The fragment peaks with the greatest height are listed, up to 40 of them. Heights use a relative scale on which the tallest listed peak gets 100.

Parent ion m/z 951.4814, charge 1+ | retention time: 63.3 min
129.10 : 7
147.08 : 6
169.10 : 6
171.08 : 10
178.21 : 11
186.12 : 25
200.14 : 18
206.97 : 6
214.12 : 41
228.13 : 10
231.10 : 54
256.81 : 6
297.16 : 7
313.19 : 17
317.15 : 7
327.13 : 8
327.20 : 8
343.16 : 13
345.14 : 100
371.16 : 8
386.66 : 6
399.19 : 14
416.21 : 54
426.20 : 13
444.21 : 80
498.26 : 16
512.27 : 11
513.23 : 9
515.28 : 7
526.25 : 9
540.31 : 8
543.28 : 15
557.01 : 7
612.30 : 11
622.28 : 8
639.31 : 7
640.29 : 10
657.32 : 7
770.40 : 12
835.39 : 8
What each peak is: 231.10 b2 | 345.14 b3 | 444.21 b4 | 543.28 b5 | 657.32 b6 | 770.40 b7 | 426.20 b4-H2O | 526.25 b5-NH3 | 639.31 b6-H2O | 640.29 b6-NH3 | 317.15 a3 | 416.21 a4 | 515.28 a5 | 186.12 int NV-CO | 200.14 int NL-CO | 214.12 int NV | 228.13 int NL | 313.19 int NVV | 327.20 int VNL | 343.16 int ENV
Possible sequences:
1. TENVVNLY (99%)
Molecular formula: C42H66N10O15
Monoisotopic mass: 950.4709 Da
Share of listed intensity explained: 74%
Cleavages seen: 6 of 7
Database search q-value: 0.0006
Source protein: Integrin beta-3 (ITGB3, P05106)
Organism: Homo sapiens

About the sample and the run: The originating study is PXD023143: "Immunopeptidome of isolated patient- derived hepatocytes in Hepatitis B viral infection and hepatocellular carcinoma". This one is from Homo sapiens. The sample: extract: HLA-I bound peptides (immunoprecipitation). Digestion: none; peptides measured without protease treatment. MS2 spectra: HCD, acquired on Orbitrap Fusion Lumos.